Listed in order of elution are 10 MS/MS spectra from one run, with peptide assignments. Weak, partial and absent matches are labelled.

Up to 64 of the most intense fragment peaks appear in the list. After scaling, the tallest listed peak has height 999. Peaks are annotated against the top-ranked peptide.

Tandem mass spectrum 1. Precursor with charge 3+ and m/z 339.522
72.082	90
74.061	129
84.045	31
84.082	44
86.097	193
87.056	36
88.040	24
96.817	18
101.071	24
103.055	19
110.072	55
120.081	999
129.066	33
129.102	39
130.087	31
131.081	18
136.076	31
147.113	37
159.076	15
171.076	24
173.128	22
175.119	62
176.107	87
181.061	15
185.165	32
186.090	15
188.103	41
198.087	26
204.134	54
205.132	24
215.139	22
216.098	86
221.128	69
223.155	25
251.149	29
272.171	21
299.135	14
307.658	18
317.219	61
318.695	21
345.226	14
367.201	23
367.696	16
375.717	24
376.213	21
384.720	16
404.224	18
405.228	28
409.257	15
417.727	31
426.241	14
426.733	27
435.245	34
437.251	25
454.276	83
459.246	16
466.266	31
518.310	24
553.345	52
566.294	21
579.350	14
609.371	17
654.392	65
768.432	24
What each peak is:
- 147.113: y(1)
- 74.061: y(1)^2+
- 454.276: y(3)
- 553.345: y(4)
- 654.392: y(5)
- 768.432: y(6)
- 384.720: y(6)^2+
- 435.245: y(7)^2+
- 129.102: y(1)-18
- 130.087: y(1)-17
- 437.251: y(3)-17
- 318.695: y(5)-18^2+
- 375.717: y(6)-18^2+
- 426.241: y(7)-18^2+
- 426.733: y(7)-17^2+
- 221.128: a(2)
- 188.103: internal-TN-28
- 198.087: internal-TN-18
- 216.098: internal-TN
- 72.082: imm V
- 84.082: imm K-17
- 86.097: imm L/I
- 87.056: imm N
- 110.072: imm H
- 120.081: imm F
Best candidate: FTNTVH[+57.0215]IK
Probability: 35%
Close rivals: FTNTVHIK[+57.0215] (confidence 10%); another sequence or form (confidence 55%)
Localization is not certain.

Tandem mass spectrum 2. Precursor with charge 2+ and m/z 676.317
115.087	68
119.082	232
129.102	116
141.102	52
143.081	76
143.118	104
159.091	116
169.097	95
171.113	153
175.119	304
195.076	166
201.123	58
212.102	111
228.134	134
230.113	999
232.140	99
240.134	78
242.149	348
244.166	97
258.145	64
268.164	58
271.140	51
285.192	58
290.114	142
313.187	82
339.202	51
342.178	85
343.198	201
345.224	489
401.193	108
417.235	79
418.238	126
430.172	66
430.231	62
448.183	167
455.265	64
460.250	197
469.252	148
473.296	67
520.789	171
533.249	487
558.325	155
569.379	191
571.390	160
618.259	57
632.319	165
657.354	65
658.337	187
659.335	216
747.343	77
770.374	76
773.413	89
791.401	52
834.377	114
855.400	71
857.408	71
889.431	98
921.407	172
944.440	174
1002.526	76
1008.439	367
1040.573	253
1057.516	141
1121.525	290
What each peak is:
- 175.119: y(1)
- 232.140: y(2)
- 533.249: y(5)
- 632.319: y(6)
- 747.343: y(7)
- 834.377: y(8)
- 921.407: y(9)
- 1008.439: y(10)
- 1121.525: y(11)
- 230.113: b(2)
- 343.198: b(3)
- 430.231: b(4)
- 469.252: y(5)-64
- 770.374: y(8)-64
- 857.408: y(9)-64
- 944.440: y(10)-64
- 212.102: b(2)-18
Best candidate: TQLSSSDVPGM[+15.9949]GR with an M+1 precursor
Probability: 55%
Close rivals: TQLSSSDVP[+15.9949]GMGR with an M+1 precursor (confidence 35%)
Localization is not certain.

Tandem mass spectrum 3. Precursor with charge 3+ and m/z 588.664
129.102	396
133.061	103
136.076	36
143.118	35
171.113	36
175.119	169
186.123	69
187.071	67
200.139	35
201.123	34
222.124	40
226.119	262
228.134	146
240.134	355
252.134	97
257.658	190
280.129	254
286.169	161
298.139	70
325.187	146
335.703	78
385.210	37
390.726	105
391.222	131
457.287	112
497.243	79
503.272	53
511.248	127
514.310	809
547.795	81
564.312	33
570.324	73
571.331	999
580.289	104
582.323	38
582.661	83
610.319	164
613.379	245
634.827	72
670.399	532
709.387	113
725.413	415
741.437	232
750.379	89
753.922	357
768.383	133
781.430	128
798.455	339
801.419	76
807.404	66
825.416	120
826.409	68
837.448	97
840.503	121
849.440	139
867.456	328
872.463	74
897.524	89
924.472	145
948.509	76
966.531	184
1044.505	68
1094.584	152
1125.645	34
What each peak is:
- 175.119: y(1)
- 514.310: y(4)
- 257.658: y(4)^2+
- 571.331: y(5)
- 286.169: y(5)^2+
- 670.399: y(6)
- 335.703: y(6)^2+
- 798.455: y(7)
- 897.524: y(8)
- 1125.645: y(10)
- 753.922: y(14)^2+
- 582.323: b(5)
- 768.383: b(7)
- 867.456: b(8)
- 966.531: b(9)
- 1094.584: b(10)
- 547.795: b(10)^2+
- 781.430: y(7)-17
- 391.222: y(7)-17^2+
- 240.134: b(2)-18
- 564.312: b(5)-18
- 750.379: b(7)-18
- 849.440: b(8)-18
- 948.509: b(9)-18
- 582.661: prec-18^3+
- 187.071: internal-GE
- 200.139: internal-QV-28
- 226.119: internal-PQ
- 228.134: internal-QV
- 325.187: internal-PQV
- 385.210: internal-VGEV
- 511.248: internal-PQVGE
- 610.319: internal-PQVGEV
Best candidate: EKPQVGEVVQVGPGK[+57.0215]R
Probability: 70%
Close rivals: another sequence or form (confidence 30%)

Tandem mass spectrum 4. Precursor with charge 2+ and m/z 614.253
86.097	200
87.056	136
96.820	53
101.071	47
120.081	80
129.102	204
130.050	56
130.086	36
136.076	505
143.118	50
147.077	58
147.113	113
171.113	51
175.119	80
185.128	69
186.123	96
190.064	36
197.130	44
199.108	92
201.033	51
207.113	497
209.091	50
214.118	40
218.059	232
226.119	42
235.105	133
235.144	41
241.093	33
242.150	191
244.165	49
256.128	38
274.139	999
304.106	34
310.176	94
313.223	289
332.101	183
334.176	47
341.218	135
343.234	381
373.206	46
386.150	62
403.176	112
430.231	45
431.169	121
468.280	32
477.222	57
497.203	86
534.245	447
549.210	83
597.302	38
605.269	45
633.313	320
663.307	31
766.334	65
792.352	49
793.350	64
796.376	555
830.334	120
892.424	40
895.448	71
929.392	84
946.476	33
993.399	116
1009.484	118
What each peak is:
- 147.113: y(1)
- 310.176: y(2)
- 830.334: y(7)
- 993.399: y(8)
- 497.203: y(8)^2+
- 235.105: b(2)
- 129.102: y(1)-18
- 130.086: y(1)-17
- 766.334: y(7)-64
- 207.113: a(2)
- 87.056: imm N
- 120.081: imm F
- 136.076: imm Y
Best candidate: SFYGM[+15.9949]N[+0.9840]SNYK
Probability: 35%
Close rivals: SFYGM[+15.9949]NSN[+0.9840]YK (confidence 10%); another sequence or form (confidence 55%)
Localization is not certain.

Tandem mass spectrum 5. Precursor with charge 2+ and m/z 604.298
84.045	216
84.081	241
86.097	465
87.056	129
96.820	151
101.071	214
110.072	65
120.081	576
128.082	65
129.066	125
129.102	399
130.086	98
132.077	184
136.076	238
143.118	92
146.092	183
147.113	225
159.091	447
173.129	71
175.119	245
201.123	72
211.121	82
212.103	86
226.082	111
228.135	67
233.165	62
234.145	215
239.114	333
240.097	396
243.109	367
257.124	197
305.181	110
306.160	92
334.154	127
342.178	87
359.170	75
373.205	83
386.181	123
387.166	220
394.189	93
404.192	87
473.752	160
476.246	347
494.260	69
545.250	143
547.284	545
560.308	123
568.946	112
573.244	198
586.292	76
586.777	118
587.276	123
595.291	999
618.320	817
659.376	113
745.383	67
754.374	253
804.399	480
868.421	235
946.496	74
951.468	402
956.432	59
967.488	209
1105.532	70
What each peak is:
- 147.113: y(1)
- 234.145: y(2)
- 305.181: y(3)
- 476.246: y(5)
- 547.284: y(6)
- 618.320: y(7)
- 804.399: y(8)
- 951.468: y(9)
- 257.124: b(2)
- 404.192: b(3)
- 129.102: y(1)-18
- 130.086: y(1)-17
- 394.189: y(8)-17^2+
- 239.114: b(2)-18
- 240.097: b(2)-17
- 386.181: b(3)-18
- 387.166: b(3)-17
- 573.244: b(4)-17
- 956.432: b(9)-18
- 101.071: a(1)
- 595.291: prec-18^2+
- 129.066: internal-AG
- 243.109: internal-AGN
- 306.160: internal-FW-28
- 334.154: internal-FW
- 84.045: imm Q-17
- 84.081: imm K-17
- 87.056: imm N
- 120.081: imm F
- 159.091: imm W
Best candidate: QQFWAAGNASK
Probability: 99%
Close rivals: nothing close
Cleavages seen: 8 of 10

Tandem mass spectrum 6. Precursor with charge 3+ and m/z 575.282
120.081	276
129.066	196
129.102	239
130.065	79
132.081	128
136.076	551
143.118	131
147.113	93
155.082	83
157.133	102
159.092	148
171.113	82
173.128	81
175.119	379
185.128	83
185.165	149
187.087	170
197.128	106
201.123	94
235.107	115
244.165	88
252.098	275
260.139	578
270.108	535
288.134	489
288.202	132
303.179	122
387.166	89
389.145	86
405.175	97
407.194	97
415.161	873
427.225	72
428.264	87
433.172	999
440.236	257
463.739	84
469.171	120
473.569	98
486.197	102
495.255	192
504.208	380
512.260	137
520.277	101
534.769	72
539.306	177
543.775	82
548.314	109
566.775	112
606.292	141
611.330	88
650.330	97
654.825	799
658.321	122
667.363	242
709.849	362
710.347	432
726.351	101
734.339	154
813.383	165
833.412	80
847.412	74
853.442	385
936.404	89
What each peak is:
- 175.119: y(1)
- 303.179: y(2)
- 440.236: y(3)
- 539.306: y(4)
- 667.363: y(5)
- 853.442: y(6)
- 427.225: y(6)^2+
- 520.277: y(8)^2+
- 654.825: y(11)^2+
- 288.134: b(2)
- 709.849: y(12)-18^2+
- 710.347: y(12)-17^2+
- 260.139: a(2)
- 270.108: internal-PGD
- 159.092: imm W
Best candidate: TWQPGDSVWQVHQR
Probability: 99%
Close rivals: nothing close
Cleavages seen: 9 of 13

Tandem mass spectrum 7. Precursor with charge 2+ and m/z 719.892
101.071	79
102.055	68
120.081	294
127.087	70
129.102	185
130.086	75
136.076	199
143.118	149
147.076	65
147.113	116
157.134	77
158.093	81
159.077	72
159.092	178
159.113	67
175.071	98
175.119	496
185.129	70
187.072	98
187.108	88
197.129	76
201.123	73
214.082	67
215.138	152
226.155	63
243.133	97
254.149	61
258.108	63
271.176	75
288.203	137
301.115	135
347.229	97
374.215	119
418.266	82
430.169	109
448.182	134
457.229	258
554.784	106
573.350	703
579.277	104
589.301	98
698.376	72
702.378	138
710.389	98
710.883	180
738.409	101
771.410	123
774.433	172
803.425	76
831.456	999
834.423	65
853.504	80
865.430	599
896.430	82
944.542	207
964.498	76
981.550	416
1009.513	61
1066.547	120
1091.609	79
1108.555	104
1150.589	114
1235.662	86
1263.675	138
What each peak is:
- 175.119: y(1)
- 288.203: y(2)
- 573.350: y(4)
- 981.550: y(8)
- 457.229: b(3)
- 865.430: b(7)
- 964.498: b(8)
- 1150.589: b(9)
- 158.093: y(1)-17
- 271.176: y(2)-17
- 710.389: prec-18^2+
- 710.883: prec-17^2+
- 159.092: imm W
Best candidate: WNRPVPDVWLR with an M+1 precursor
Probability: 99%
Close rivals: nothing close
Cleavages seen: 5 of 10

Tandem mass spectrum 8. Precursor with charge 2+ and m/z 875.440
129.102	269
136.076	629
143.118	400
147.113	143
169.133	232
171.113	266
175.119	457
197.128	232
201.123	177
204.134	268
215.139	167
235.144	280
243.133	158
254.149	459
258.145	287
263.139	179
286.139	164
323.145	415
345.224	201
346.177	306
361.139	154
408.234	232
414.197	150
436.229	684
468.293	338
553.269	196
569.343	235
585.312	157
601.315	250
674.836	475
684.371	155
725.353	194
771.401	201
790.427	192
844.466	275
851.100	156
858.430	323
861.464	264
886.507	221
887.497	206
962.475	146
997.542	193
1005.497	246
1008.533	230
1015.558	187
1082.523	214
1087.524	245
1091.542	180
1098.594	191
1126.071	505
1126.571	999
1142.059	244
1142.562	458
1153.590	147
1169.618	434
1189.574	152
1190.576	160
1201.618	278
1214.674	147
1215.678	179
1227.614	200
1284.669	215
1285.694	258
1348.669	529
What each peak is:
- 175.119: y(1)
- 345.224: y(3)
- 790.427: y(7)
- 861.464: y(8)
- 1008.533: y(9)
- 1348.669: y(12)
- 674.836: y(12)^2+
- 1284.669: y(12)-64
- 254.149: b(3)-18
Best candidate: ASLEPDQFAAM[+15.9949]VQGIR with an M+1 precursor
Probability: 85%
Close rivals: another sequence or form (confidence 15%)
Cleavages seen: 6 of 15

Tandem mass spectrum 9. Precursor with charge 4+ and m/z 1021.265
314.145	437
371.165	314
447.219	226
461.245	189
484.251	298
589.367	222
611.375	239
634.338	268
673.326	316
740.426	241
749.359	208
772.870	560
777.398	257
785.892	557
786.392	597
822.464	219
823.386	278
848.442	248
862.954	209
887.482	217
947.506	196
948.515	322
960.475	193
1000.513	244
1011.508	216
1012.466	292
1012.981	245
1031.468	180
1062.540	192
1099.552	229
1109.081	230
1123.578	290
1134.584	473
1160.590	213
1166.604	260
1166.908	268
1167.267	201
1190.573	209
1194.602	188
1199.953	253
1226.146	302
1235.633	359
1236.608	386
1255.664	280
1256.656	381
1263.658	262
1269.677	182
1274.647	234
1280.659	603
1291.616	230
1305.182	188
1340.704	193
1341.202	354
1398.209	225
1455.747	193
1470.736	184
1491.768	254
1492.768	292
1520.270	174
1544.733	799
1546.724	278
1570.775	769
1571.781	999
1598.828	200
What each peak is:
- 634.338: y(6)
- 749.359: y(7)
- 848.442: y(8)
- 947.506: y(9)
- 1062.540: y(10)
- 1190.573: y(11)
- 1544.733: y(14)
- 772.870: y(14)^2+
- 1109.081: y(20)^2+
- 1226.146: y(22)^2+
- 1305.182: y(24)^2+
- 1340.704: y(25)^2+
- 1398.209: y(26)^2+
- 1099.552: y(31)^3+
- 1199.953: y(34)^3+
- 1256.656: y(36)^3+
- 314.145: b(3)
- 371.165: b(4)
- 484.251: b(5)
- 948.515: y(9) M+1
- 1341.202: y(25)^2+ M+1
Best candidate: NQAGLTEATSAELDAGTPHPVIHLLPEQQDVVDLGGTMR with an M+1 precursor
Probability: 90%
Close rivals: nothing close
Cleavages seen: 16 of 38

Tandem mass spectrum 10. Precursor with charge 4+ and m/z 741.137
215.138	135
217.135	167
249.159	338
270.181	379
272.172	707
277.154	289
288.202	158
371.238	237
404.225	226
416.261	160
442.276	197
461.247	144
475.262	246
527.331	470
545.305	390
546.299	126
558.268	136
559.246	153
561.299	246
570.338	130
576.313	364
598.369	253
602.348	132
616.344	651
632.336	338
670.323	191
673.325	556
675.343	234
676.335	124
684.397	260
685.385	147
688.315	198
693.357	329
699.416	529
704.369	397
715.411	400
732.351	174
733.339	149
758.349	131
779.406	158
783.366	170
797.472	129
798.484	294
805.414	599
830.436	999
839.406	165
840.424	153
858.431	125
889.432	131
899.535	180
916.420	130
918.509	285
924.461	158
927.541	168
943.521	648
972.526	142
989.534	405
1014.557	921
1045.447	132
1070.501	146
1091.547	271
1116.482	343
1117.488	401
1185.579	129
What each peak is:
- 288.202: y(2)
- 416.261: y(3)
- 545.305: y(4)
- 616.344: y(5)
- 715.411: y(6)
- 830.436: y(7)
- 943.521: y(8)
- 1014.557: y(9)
- 270.181: b(3)
- 924.461: b(18)^2+
- 858.431: b(17)-18^2+
Best candidate: GLVLTPHLGASTEEAQENVAIDVAEQIR with an M+1 precursor
Probability: 85%
Close rivals: another sequence or form (confidence 15%)
Cleavages seen: 10 of 27

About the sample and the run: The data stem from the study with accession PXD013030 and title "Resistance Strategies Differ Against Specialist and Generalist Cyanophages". The proteins had been digested by trypsin. Precursors were fragmented using HCD; instrument: Q Exactive.